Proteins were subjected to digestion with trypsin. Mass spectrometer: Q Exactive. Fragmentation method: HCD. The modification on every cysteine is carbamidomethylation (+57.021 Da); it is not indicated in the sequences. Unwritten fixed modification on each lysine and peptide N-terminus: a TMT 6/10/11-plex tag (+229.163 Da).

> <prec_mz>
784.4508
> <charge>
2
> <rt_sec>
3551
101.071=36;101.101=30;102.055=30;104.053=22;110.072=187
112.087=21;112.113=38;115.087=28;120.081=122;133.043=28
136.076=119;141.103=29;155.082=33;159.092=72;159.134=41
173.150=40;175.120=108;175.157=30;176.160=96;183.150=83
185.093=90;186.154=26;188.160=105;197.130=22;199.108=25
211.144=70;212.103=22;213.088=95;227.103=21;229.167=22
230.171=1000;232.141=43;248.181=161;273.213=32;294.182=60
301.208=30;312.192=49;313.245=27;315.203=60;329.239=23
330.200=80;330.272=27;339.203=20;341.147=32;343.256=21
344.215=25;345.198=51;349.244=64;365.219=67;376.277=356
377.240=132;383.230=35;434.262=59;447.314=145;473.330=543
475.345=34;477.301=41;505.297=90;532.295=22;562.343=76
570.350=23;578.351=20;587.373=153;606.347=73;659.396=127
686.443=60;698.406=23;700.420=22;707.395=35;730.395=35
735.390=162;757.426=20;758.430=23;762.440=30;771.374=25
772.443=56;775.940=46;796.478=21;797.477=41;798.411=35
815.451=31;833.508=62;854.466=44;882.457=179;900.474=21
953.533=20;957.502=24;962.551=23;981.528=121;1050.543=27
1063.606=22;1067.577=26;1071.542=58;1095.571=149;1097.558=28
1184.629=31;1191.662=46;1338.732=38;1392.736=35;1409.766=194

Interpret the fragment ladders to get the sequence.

Neutral precursor mass: 1566.887 Da, from m/z 784.4508 at charge 2+.

y series read C-terminus first; origin at water plus a proton (19.018):
y1 376.277: +357.259 = K(+229.16)
y2 473.330: +97.053 = P
y3 587.373: +114.043 = N
y4 686.443: +99.070 = V
y5 833.508: +147.065 = F
y6 962.551: +129.043 = E
y7 1063.606: +101.055 = T
y? 1191.662: +128.056 = tentatively Q, or A + G, order unknown
Mass difference, last y ion to MH+: 376.23 = F with the terminal +229.16

b ions in order from the N-terminus, measured from a proton (1.007):
b1 377.240: +376.233 = F with the terminal +229.16
b2 434.262: +57.022 = G
b3 505.297: +71.035 = A
b4 606.347: +101.050 = T
b5 735.390: +129.043 = E
b6 882.457: +147.067 = F
b7 981.528: +99.071 = V
b8 1095.571: +114.043 = N
Last b -> MH+ - H2O (whole peptide): 454.31 = tentatively K(+229.16) + P, order unknown

The matching peptide is FGATEFVNPK; 1566.881 Da is its calculated mass.

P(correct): 0.99
Marked peaks:
376.277 y1
473.330 y2
587.373 y3
686.443 y4
833.508 y5
962.551 y6
1063.606 y7
1191.662 y9
377.240 b1
434.262 b2
505.297 b3
606.347 b4
735.390 b5
882.457 b6
981.528 b7
1095.571 b8
570.350 y3-17
349.244 a1
477.301 a3
578.351 a4
707.395 a5
854.466 a6
953.533 a7
1067.577 a8
775.940 precursor-17(2+)
102.055 imm E
120.081 imm F
230.171 cleaved tag